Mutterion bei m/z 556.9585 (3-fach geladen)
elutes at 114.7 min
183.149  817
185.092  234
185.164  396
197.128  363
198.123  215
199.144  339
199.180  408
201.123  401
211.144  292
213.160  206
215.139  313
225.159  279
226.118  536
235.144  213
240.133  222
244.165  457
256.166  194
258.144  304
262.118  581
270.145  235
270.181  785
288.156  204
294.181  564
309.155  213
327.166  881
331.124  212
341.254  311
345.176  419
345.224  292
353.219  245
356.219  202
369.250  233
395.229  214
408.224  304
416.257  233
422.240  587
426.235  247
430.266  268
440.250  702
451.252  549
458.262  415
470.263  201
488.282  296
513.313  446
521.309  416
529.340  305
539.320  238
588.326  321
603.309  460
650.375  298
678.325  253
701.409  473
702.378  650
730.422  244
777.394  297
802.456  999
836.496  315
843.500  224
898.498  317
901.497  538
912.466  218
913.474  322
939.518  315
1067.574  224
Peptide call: PQTGFAQHTIINWR
Chance of being right: 0.99
Elemental formula: C76H113N23O20
Mass error: +0.3 ppm
Bond coverage: 7 of 13
Protein's organism: Chlorobaculum tepidum
Neutral mass: 1667.854 Da
Residues the ladder does not order: P1-Q2, G4-A6, I11-R14
Annotated peaks: 198.123 -> a2+; 226.118 -> b2+; 309.155 -> b3-H2O+; 327.166 -> b3+; 470.263 -> y7++; 588.326 -> y4+; 701.409 -> y5+; 777.394 -> y13-H2O++; 802.456 -> y6+; 939.518 -> y7+; 1067.574 -> y8+

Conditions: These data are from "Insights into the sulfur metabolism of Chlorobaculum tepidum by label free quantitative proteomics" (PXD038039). Taxonomy: Chlorobaculum tepidum TLS. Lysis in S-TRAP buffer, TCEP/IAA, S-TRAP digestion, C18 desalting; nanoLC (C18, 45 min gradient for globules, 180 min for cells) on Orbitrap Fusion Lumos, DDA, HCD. Sample details: material: whole cell lysate; time: 20 hours post incubation. Cleavage enzyme: trypsin. Ions fragmented via HCD.